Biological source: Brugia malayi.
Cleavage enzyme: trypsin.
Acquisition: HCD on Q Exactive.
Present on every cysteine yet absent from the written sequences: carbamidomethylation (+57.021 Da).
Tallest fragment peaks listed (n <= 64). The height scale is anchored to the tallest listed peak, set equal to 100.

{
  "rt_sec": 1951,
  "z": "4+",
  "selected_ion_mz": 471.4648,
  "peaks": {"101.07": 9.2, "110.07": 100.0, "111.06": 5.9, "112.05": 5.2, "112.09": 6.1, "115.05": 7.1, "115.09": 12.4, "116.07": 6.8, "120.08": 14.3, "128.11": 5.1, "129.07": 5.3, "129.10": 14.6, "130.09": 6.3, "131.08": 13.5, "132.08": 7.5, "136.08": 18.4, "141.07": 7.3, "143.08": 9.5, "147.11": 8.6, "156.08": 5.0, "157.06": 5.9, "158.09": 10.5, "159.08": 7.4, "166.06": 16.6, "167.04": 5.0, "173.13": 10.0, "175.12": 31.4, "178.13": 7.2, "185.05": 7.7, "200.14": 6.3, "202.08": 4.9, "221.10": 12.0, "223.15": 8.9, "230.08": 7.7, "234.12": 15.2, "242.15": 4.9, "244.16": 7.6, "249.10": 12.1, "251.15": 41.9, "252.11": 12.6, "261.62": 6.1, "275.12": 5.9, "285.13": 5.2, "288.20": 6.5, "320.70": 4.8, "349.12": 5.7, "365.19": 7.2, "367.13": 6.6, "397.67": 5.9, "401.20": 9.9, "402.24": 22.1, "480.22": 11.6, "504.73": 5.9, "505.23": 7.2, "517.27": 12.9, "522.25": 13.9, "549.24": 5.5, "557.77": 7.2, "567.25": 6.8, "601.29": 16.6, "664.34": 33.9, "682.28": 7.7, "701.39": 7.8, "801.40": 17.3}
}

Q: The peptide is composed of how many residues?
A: It has 16 residues.

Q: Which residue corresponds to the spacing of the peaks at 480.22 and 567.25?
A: The spacing of 87.03 matches serine (S), whose residue mass is 87.03.

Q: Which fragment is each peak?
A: immonium Q = 101.07, immonium H = 110.07, immonium R-NH3 = 112.09, immonium F = 120.08, int. SA-CO = 131.08, int. SA-H2O = 141.07, y1-NH3 = 158.09, int. SA = 159.08, y1 = 175.12, int. ND-CO = 202.08, a2 = 223.15, int. ND = 230.08, b2 = 251.15, int. HN = 252.11, b5-H2O++ = 275.12, int. HF = 285.13, y2 = 288.20, b3 = 365.19, int. HND = 367.13, y6++ = 401.20, y3 = 402.24, b4 = 480.22, y4 = 517.27, y8++ = 522.25, b5-H2O = 549.24, y9++ = 557.77, b5 = 567.25, y10++ = 601.29, y5 = 664.34, b6 = 682.28, y6 = 801.40

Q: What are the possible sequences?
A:
#1 LHNDSDSANQHFDNLR: very high, 99%

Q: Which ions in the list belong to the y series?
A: y1, y2, y3, y4, y5, y6, y8, y9 and y10.

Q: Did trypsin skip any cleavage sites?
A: No missed cleavages.

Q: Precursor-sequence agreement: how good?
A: Referenced to the computed m/z of 471.4661, the error is -2.8 ppm.

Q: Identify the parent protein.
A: Vinculin (Bma-deb-1, A0A0K0JS71), residues 578 to 593.